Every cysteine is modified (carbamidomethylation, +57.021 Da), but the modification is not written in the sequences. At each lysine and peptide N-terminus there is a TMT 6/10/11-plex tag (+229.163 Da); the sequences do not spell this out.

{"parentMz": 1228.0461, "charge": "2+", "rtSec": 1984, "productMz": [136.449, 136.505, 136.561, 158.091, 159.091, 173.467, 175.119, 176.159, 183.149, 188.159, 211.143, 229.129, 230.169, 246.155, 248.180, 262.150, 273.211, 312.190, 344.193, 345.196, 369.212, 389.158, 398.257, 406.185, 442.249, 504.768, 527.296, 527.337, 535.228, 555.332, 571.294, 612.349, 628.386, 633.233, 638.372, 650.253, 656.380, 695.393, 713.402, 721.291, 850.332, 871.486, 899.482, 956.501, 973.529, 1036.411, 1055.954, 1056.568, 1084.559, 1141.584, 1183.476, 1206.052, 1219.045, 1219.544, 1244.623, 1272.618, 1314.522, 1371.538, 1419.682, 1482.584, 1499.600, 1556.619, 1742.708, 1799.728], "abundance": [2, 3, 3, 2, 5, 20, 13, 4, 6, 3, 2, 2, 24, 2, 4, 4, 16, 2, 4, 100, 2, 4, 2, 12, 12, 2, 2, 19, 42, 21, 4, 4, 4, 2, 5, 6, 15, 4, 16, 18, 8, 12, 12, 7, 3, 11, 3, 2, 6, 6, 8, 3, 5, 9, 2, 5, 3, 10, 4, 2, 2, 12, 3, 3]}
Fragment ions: 345.196 = b1, 535.228 = y4, 230.169 = tag ion, 555.332 = b3, 527.337 = a3, 721.291 = y6, 713.402 = b5, 656.380 = b4, 175.119 = y1, 871.486 = a6, 1556.619 = y13, 406.185 = y3, 442.249 = b2, 899.482 = b6, 1036.411 = y8, 1371.538 = y11, 1219.544 = parent-NH3²⁺, 1183.476 = y9, 850.332 = y7, 956.501 = b7, 1084.559 = b8, 183.149 = internal PI-CO, 650.253 = y5, 1141.584 = b9, 1272.618 = b10, 638.372 = b4-H2O, 159.091 = imm(W), 1219.045 = parent-H2O²⁺, 628.386 = a4, 1419.682 = b11, 695.393 = b5-H2O, 389.158 = y3-NH3, 1799.728 = y15, 1055.954 = y18²⁺, 1742.708 = y14, 1314.522 = y10, 246.155 = y2, 369.212 = internal PITG, 1499.600 = y12, 312.190 = internal PIT, 1244.623 = a10, 211.143 = internal PI, 633.233 = y5-NH3, 158.091 = y1-NH3, 1482.584 = y12-NH3, 229.129 = y2-NH3, 1056.568 = a8
Candidates:
* DPITGWGQGMFWEADECAR (very strong)
Chemical formula: C105[13C]4H156N27[15N]O33S2; Monoisotopic mass: 2454.0936 Da; Precursor error: -6.5 ppm; Cleavages seen: 18 of 18; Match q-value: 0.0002; Protein: D-xylose 1-dehydrogenase (NADP(+), D-xylono-1,5-lactone-forming) (CTHT_0008410, G0S017); Position in protein: 318-336; Taxon: Chaetomium thermophilum

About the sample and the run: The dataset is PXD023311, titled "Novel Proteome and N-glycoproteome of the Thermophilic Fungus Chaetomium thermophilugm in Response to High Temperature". Organism: Thermochaetoides thermophila. Recorded for this sample: strain: CGMCC 3.17990; material: mycelium; medium: CCM medium; time: 3 days growth; temperature: 30, 50 and 55 °C mixed in one TMT set; fraction: 14. Proteins were subjected to digestion with trypsin. The mass spectrometer used was Q Exactive Plus, with HCD as the fragmentation method.